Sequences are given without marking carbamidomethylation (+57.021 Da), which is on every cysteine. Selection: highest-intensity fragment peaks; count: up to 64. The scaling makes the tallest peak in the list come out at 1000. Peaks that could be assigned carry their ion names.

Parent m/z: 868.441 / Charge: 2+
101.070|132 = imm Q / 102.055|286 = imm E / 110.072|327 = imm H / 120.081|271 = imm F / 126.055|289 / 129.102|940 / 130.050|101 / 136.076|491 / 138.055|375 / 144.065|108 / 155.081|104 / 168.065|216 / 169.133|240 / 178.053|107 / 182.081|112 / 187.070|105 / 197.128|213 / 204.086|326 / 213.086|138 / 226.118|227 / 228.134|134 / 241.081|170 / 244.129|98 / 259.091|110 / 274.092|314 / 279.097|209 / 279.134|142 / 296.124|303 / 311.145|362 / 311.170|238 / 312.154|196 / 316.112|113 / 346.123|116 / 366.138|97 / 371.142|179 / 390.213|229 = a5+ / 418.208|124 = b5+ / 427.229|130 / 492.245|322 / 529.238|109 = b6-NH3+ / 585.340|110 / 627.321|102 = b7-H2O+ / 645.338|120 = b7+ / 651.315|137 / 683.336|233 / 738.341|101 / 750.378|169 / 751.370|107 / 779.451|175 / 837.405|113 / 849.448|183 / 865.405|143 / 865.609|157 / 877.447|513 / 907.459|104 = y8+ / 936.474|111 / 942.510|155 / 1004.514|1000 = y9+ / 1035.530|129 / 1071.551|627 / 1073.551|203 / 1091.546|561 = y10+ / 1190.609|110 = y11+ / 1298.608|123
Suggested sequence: GFGGVQVSPPNENVVVH (fairly confident)
Calculated mass: 1734.8689 Da
Matched intensity: 24%
Precursor neutral mass: 1734.867 Da
Order taken from the database: G1-V5, P10-H17

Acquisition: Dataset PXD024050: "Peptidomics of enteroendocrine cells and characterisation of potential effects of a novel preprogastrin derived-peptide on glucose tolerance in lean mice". The sample under study is from Mus musculus. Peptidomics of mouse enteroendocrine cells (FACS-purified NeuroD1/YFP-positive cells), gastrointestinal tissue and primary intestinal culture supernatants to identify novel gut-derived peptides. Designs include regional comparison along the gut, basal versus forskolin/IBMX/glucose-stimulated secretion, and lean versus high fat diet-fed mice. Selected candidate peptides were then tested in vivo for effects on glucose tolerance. Undigested sample; no protease applied. The spectra were recorded on Q Exactive.